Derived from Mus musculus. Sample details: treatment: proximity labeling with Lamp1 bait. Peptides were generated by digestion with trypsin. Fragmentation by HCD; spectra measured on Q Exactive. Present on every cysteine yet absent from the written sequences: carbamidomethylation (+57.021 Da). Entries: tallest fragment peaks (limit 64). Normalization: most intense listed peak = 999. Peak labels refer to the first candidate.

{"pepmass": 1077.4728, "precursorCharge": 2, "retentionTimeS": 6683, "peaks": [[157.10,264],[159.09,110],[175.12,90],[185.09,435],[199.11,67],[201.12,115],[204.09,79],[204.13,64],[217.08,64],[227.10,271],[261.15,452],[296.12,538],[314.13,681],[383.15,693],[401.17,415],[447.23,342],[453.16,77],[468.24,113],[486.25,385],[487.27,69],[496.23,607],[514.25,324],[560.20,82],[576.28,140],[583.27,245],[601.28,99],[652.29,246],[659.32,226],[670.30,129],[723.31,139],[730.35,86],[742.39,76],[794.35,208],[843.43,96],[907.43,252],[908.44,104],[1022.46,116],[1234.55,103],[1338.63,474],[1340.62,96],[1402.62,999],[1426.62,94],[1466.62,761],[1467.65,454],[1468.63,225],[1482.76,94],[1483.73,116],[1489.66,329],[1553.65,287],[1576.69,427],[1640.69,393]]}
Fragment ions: [(204.13, "y2"), (261.15, "y3"), (447.23, "y4"), (576.28, "y5"), (723.31, "y6"), (794.35, "y7"), (907.43, "y8"), (1022.46, "y9"), (1466.62, "y13"), (1553.65, "y14"), (1640.69, "y15"), (185.09, "b2"), (314.13, "b3"), (401.17, "b4"), (514.25, "b5"), (601.28, "b6"), (659.32, "y6-CH4SO"), (730.35, "y7-CH4SO"), (843.43, "y8-CH4SO"), (1402.62, "y13-CH4SO"), (1489.66, "y14-CH4SO"), (1576.69, "y15-CH4SO"), (296.12, "b3-H2O"), (383.15, "b4-H2O"), (496.23, "b5-H2O"), (583.27, "b6-H2O"), (670.30, "b7-H2O"), (157.10, "a2"), (486.25, "a5"), (199.11, "PE-CO internal"), (201.12, "SL internal"), (217.08, "ES internal"), (227.10, "PE internal"), (560.20, "PAM(+15.99)ED internal"), (159.09, "immonium W")]
Candidate peptides:
  SPESLSSPAM(+15.99)EDLAM(+15.99)EWGGK: near certain
Monoisotopic mass: 2152.9293 Da; Protein's organism: Mus musculus; Measured neutral mass: 2152.931 Da; Stretches of unproven order: S1-P2, P8-E11, G19-K20